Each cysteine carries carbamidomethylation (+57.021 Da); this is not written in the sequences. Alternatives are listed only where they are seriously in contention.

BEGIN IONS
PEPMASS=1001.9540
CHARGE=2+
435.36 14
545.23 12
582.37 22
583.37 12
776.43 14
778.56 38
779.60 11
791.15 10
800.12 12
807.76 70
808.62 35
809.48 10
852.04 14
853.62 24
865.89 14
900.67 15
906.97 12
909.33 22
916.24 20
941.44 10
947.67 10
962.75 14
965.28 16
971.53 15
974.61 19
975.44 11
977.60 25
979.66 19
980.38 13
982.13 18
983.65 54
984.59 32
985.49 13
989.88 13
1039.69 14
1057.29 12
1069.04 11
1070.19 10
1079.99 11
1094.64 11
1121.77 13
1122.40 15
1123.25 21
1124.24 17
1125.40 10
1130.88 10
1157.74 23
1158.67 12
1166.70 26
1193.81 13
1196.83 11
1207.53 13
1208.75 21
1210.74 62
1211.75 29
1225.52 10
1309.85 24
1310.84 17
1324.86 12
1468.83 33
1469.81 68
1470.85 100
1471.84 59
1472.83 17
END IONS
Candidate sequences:
1) EGNFDMVGNNM[Oxidation]PVFFIR 0.85
2) EGNFDM[Oxidation]VGNNMPVFFIR 0.15
Localization is not certain.
Formula: C89H131N23O26S2; Calculated mass: 2001.9077 Da; Precursor mass error: -7.1 ppm; Bonds covered: 7 of 16; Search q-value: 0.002
Peaks accounted for for the leading candidate:
* 1210.74 = y(10)
* 778.56 = y(6)
* 1211.75 = y(10) M+1
* 1309.85 = y(11)
* 582.37 = y(4)
* 1310.84 = y(11) M+1
* 852.04 = y(14)^2
* 1039.69 = y(8)
* 776.43 = b(7)-NH3
* 435.36 = y(3)
* 1207.53 = b(11)-H2O
* 545.23 = b(5)-H2O
* 779.60 = y(6) M+1
* 1225.52 = b(11)

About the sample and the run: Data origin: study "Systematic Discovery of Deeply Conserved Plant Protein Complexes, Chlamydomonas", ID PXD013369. Sample from Chlamydomonas reinhardtii. Conditions of this sample: run type: fraction series; strain: UTEX 2337 (cell wall-less); material: whole cells; extract: nuclear extract (CelLytic PN kit); method: size exclusion fractionation (BioSep-SEC-s4000), Orbitrap Fusion; fraction: 34. The digestion used trypsin. MS2 resolution: low (0.5 m/z tolerance).